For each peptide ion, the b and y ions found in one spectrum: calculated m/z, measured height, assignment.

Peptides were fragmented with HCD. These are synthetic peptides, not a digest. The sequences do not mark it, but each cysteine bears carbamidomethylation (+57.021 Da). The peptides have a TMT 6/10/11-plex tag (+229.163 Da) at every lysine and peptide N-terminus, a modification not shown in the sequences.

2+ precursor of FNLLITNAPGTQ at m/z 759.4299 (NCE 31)
147.076 13 y1
248.124 13 y2
305.146 3 y3
377.239 2 b1
402.198 100 y4
473.235 11 y5
491.282 4 b2
604.366 18 b3
688.326 1 y7
717.450 40 b4
830.534 39 b5
931.581 17 b6
1045.624 32 b7
1116.661 61 b8
1270.736 1 b10
1371.783 1 b11

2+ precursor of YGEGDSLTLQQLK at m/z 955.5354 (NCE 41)
376.276 72 y1
393.234 42 b1
450.255 23 b2
489.360 37 y2
579.298 36 b3
617.418 23 y3
636.319 11 b4
745.477 16 y4
751.346 100 b5
838.378 48 b6
858.561 10 y5
951.462 28 b7
959.609 8 y6
1052.510 26 b8
1072.693 2 y7
1159.725 5 y8
1165.594 10 b9
1293.652 9 b10
1331.773 1 y10
1421.711 4 b11
1517.837 2 y12

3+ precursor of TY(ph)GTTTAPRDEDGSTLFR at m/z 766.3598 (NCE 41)
175.119 100 y1
322.187 17 y2
331.218 20 b1
435.271 9 y3
536.319 4 y4
574.248 10 b2
623.351 6 y5
629.805 5 b9++
631.269 15 b3
646.815 21 y11++
680.373 87 y6
682.334 10 y12++
687.319 7 b10++
732.317 14 b4
732.857 5 y13++
751.840 6 b11++
783.381 5 y14++
795.400 14 y7
809.353 16 b12++
833.364 5 b5
833.905 2 y15++
837.864 5 b13++
862.416 6 y16++
881.380 4 b14++
924.442 19 y8
934.412 6 b6
983.931 2 y17++
988.446 5 b16++
1005.449 5 b7
1039.469 20 y9
1061.980 3 b17++

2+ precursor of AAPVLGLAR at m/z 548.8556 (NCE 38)
175.119 100 y1
246.156 8 y2
301.207 79 b1
359.240 4 y3
363.237 1 y7++
372.244 62 b2
416.262 12 y4
469.297 7 b3
529.346 11 y5
568.366 72 b4
628.414 6 y6
681.450 24 b5
725.467 67 y7
738.471 84 b6
796.504 35 y8
851.555 22 b7
922.592 17 b8